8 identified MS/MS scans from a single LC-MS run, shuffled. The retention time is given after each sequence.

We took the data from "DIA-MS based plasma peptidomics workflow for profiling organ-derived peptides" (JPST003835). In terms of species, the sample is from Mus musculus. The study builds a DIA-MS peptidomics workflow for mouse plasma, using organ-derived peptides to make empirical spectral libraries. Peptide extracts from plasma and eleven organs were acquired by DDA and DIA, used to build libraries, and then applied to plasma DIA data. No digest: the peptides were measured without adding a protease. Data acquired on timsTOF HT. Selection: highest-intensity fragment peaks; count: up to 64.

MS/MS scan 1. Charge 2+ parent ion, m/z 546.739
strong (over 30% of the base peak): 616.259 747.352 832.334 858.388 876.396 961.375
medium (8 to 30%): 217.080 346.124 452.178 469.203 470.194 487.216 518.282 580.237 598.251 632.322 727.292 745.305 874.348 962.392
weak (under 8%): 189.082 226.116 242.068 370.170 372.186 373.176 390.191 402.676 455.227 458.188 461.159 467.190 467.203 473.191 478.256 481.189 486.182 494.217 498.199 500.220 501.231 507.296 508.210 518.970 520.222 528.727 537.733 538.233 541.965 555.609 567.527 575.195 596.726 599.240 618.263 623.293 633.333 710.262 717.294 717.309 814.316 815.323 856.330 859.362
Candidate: SEEDNKEEL - 99%
Labelled peaks:
876.396,y7
747.352,y6
961.375,b8
832.334,b7
858.388,y7-H2O
217.080,b2
632.322,y5
487.216,internal EDNK
518.282,y4
346.124,b3
538.233,precursor-NH3 2+
494.217,y8-H2O 2+
461.159,b4
859.362,y7-NH3
481.189,b8 2+
501.231,internal NKEE
537.733,precursor-H2O 2+
390.191,y3
372.186,internal NKE
575.195,b5
814.316,b7-H2O
Retention time: 7.5 min

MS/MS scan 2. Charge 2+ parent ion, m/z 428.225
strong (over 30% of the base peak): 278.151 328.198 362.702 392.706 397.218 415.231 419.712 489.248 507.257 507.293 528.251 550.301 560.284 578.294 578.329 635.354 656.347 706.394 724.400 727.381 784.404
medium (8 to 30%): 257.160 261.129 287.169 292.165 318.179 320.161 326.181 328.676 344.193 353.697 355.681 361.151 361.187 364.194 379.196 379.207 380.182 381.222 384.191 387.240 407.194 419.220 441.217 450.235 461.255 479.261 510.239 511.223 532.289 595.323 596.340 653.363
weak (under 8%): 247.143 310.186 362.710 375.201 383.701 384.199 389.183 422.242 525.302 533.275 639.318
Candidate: AGAKSYKM - 99%
Labelled peaks:
392.706,y7 2+
578.294,b6
528.251,y4
415.231,b5
507.293,internal KSYK
784.404,y7
656.347,y5
560.284,b6-H2O
328.198,b4
397.218,b5-H2O
278.151,y2
419.712,precursor-NH3 2+
706.394,b7
727.381,y6
550.301,a6
364.194,y6 2+
441.217,y3
320.161,y5-NH3 2+
328.676,y5 2+
344.193,internal GAKS
419.220,precursor-H2O 2+
292.165,internal YK
384.191,y7-NH3 2+
510.239,y4-H2O
257.160,internal GAK
353.697,b7 2+
361.187,internal KSY-H2O
450.235,internal AKSY
261.129,y2-NH3
287.169,internal AKS
379.196,internal KSY
511.223,y4-NH3
355.681,y6-NH3 2+
639.318,y5-NH3
310.186,b4-H2O
383.701,y7-H2O 2+
Retention time: 5.8 min

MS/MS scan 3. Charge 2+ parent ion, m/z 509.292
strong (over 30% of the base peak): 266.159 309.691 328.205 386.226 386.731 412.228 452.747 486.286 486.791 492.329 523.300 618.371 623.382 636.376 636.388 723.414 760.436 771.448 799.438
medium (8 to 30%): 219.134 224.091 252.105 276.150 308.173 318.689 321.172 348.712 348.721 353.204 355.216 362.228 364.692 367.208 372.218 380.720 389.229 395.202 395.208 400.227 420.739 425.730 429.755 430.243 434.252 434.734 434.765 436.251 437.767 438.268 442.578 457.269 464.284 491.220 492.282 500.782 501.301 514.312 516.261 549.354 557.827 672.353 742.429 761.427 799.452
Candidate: SGLHKLYSL - 98%
Labelled peaks:
760.436,y6
523.300,b5
636.388,b6
618.371,b6-H2O
492.329,internal LHKL
309.691,b6-H2O 2+
623.382,y5
771.448,a7
380.720,y6 2+
400.227,b7 2+
492.282,internal KLYS
500.782,precursor-NH3 2+
308.173,internal GLH
219.134,y2
799.452,b7
457.269,y8-NH3 2+
742.429,y6-H2O
367.208,a4
395.202,b4
434.734,b8-H2O 2+
318.689,b6 2+
Retention time: 19.0 min

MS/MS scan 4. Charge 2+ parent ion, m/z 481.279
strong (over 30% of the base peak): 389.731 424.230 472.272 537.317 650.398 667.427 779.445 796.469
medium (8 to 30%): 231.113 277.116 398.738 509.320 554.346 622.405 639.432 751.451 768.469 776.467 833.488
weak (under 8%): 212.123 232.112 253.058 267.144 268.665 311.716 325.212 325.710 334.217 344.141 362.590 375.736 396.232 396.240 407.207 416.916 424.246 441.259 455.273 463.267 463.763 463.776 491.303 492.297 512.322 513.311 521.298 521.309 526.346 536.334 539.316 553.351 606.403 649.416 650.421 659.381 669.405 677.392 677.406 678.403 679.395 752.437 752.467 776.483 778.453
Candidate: QGVRILEF - 99%
Labelled peaks:
472.272,precursor-H2O 2+
650.398,b6-NH3
537.317,b5-NH3
424.230,b4-NH3
779.445,b7-NH3
667.427,b6
796.469,b7
389.731,b7-H2O 2+
833.488,y7
277.116,y2-H2O
639.432,a6
398.738,b7 2+
554.346,b5
776.467,y6
768.469,a7
441.259,b4
778.453,b7-H2O
526.346,a5
649.416,b6-H2O
512.322,internal RILE
536.334,b5-H2O
334.217,b6 2+
521.298,y4
267.144,b3-H2O
325.212,b6-H2O 2+
Retention time: 33.5 min

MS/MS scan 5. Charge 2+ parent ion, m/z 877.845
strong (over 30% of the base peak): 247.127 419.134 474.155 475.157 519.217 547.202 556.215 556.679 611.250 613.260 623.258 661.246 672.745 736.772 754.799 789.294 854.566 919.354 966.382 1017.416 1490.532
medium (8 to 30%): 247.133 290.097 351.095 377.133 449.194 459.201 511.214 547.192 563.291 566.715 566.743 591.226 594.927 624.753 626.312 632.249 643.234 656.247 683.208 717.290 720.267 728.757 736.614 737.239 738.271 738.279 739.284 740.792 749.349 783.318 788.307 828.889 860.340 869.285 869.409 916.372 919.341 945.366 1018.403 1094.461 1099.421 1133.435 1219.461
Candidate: DSTDQNQEVDSSDSVE - 99%
Labelled peaks:
1017.416,b9
247.127,y2
623.258,y6
419.134,b4
661.246,b6
789.294,b7
1490.532,b14-H2O
547.202,b5
966.382,y9
1094.461,y10
290.097,internal DSS
720.267,y7-H2O
377.133,internal SSDS
449.194,y4
738.279,y7
1219.461,b11
643.234,b6-H2O
Retention time: 9.3 min

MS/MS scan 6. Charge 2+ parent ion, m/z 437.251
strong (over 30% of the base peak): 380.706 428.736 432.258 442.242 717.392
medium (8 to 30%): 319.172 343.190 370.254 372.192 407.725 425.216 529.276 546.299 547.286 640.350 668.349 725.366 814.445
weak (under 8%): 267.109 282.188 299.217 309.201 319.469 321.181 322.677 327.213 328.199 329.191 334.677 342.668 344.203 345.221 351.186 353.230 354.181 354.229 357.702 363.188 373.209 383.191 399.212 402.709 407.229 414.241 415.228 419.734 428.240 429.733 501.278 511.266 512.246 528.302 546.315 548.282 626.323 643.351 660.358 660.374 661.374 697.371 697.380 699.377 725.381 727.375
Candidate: RGLDSRGL - 99%
Labelled peaks:
442.242,b4
432.258,y4
428.736,precursor-NH3 2+
717.392,y7
425.216,b4-NH3
725.366,b7-NH3
668.349,b6-NH3
547.286,y5
343.190,b6 2+
529.276,b5
428.240,precursor-H2O 2+
327.213,b3
328.199,y3-NH3
643.351,y6-NH3
299.217,a3
363.188,b7-NH3 2+
345.221,y3
660.374,y6
414.241,y4-H2O
309.201,b3-H2O
415.228,y4-NH3
501.278,a5
334.677,b6-NH3 2+
512.246,b5-NH3
511.266,b5-H2O
699.377,y7-H2O
Retention time: 9.3 min

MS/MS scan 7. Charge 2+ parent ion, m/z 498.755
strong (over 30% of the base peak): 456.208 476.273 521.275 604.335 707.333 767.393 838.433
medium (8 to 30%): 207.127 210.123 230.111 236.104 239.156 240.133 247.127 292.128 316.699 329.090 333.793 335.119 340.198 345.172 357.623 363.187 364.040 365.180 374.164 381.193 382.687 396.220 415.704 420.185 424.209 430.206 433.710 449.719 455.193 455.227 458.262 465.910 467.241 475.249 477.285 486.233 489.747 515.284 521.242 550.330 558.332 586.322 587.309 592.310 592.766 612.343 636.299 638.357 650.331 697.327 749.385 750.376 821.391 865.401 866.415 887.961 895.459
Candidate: TGAYQKTDI - 99%
Labelled peaks:
767.393,y6
476.273,y4
604.335,y5
838.433,y7
521.275,internal YQKT
865.401,b8
895.459,y8
586.322,y5-H2O
230.111,b3
458.262,y4-H2O
587.309,y5-NH3
749.385,y6-H2O
424.209,b8-H2O 2+
521.242,b5
292.128,internal YQ
489.747,precursor-H2O 2+
821.391,y7-NH3
750.376,b7
247.127,y2
Retention time: 9.5 min

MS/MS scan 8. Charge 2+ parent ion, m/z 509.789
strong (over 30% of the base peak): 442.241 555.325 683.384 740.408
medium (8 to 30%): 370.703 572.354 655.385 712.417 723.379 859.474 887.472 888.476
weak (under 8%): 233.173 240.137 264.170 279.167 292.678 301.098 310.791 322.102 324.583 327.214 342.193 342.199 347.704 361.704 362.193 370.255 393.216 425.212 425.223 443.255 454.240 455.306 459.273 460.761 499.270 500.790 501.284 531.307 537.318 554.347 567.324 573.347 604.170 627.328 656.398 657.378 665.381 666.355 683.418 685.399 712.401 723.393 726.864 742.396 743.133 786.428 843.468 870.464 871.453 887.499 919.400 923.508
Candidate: RGLDLQGFL - 99%
Labelled peaks:
740.408,b7
442.241,b4
555.325,b5
683.384,b6
887.472,b8
859.474,a8
370.703,b7 2+
723.379,b7-NH3
655.385,a6
279.167,y2
342.193,b6 2+
362.193,b7-NH3 2+
327.214,b3
425.212,b4-NH3
666.355,b6-NH3
537.318,b5-H2O
361.704,b7-H2O 2+
Retention time: 39.6 min